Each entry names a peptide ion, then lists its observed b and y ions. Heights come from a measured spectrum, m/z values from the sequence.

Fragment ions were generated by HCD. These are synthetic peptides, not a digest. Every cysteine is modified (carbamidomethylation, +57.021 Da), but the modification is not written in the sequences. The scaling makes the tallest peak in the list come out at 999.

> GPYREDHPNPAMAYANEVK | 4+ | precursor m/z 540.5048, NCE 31
```text
147.113  80 [y1]
155.081  43 [b2]
246.181  99 [y2]
280.656  21 [y5++]
356.162  36 [b9+++]
362.187  54 [y6++]
375.224  33 [y3]
388.512  10 [b10+++]
397.706  6 [y7++]
428.191  29 [b7++]
476.717  24 [b8++]
489.267  182 [y4]
533.739  999 [b9++]
560.304  430 [y5]
582.265  175 [b10++]
603.289  11 [b5]
604.292  118 [y11++]
617.784  797 [b11++]
683.304  380 [b12++]
718.315  39 [b6]
718.822  351 [b13++]
723.367  295 [y6]
794.404  198 [y7]
800.354  33 [b14++]
855.374  147 [b7]
925.445  65 [y8]
1066.470  34 [b9]
```

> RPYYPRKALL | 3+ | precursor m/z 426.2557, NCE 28
```text
132.102  397 [y1]
245.186  59 [y2]
254.161  48 [b2]
349.240  23 [y6++]
417.224  347 [b3]
444.318  15 [y4]
481.272  222 [b7++]
516.791  536 [b8++]
560.829  112 [y9++]
573.333  999 [b9++]
580.288  84 [b4]
600.419  11 [y5]
697.472  123 [y6]
860.535  24 [y7]
1023.599  27 [y8]
1120.651  21 [y9]
```

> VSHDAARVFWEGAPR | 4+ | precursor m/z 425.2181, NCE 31
```text
136.589  40 [y2++]
175.119  299 [y1]
187.108  82 [b2]
272.172  528 [y2]
324.167  66 [b3]
343.209  124 [y3]
369.188  190 [b7++]
400.230  999 [y4]
418.722  188 [b8++]
492.257  251 [b9++]
504.588  104 [y13+++]
529.273  154 [y5]
533.599  129 [y14+++]
585.296  218 [b10++]
630.336  105 [y11++]
678.328  105 [b12++]
687.849  215 [y12++]
983.506  94 [b9]
```

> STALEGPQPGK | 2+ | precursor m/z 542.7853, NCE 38
```text
147.113  408 [y1]
189.087  165 [b2]
204.134  339 [y2]
260.124  144 [b3]
292.164  218 [y6++]
301.187  999 [y3]
583.320  364 [y6]
712.362  342 [y7]
825.446  193 [y8]
896.484  137 [y9]
```

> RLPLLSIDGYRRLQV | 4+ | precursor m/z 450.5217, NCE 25
```text
118.086  6 [y1]
184.126  23 [b3++]
240.668  4 [b4++]
270.192  214 [b2]
297.210  5 [b5++]
340.726  8 [b6++]
367.245  18 [b3]
373.880  5 [y9+++]
402.891  11 [y10+++]
440.586  14 [y11+++]
446.262  192 [y7++]
480.329  500 [b4]
503.775  172 [y8++]
515.330  3 [y4]
560.317  151 [y9++]
593.413  72 [b5]
603.833  999 [y10++]
660.375  298 [y11++]
680.445  19 [b6]
716.917  11 [y12++]
```

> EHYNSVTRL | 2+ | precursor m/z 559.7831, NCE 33
```text
132.102  7 [y1]
267.109  864 [b2]
288.203  38 [y2]
389.251  110 [y3]
416.185  2 [b7++]
430.172  217 [b3]
488.319  107 [y4]
494.236  128 [b8++]
495.262  397 [y8++]
544.215  16 [b4]
575.351  270 [y5]
631.247  10 [b5]
689.394  631 [y6]
730.315  3 [b6]
831.363  2 [b7]
852.457  999 [y7]
987.464  2 [b8]
989.516  8 [y8]
```

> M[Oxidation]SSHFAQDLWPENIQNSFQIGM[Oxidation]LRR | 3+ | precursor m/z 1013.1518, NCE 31
```text
175.119  310 [y1]
235.075  223 [b2]
322.107  94 [b3]
459.166  519 [b4]
606.234  487 [b5]
677.271  236 [b6]
805.330  154 [b7]
909.968  893 [y15++]
920.357  332 [b8]
1003.007  425 [y16++]
1033.441  306 [b9]
1059.549  559 [y17++]
1117.063  344 [y18++]
1181.092  316 [y19++]
1216.611  999 [y20++]
1219.520  329 [b10]
1290.145  833 [y21++]
1358.674  131 [y22++]
```

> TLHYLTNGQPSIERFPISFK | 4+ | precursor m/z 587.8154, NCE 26
```text
147.113  29 [y1]
215.139  19 [b2]
294.181  11 [y2]
352.198  32 [b3]
365.200  9 [b6++]
381.213  21 [y3]
440.915  193 [y11+++]
450.732  123 [b8++]
512.285  19 [y8++]
514.762  33 [b9++]
515.261  52 [b4]
568.827  27 [y9++]
612.343  71 [y10++]
628.345  76 [b5]
660.869  999 [y11++]
724.898  8 [y12++]
729.393  38 [b6]
753.409  48 [y13++]
810.431  24 [y14++]
843.436  34 [b7]
900.457  63 [b8]
1028.516  41 [b9]
```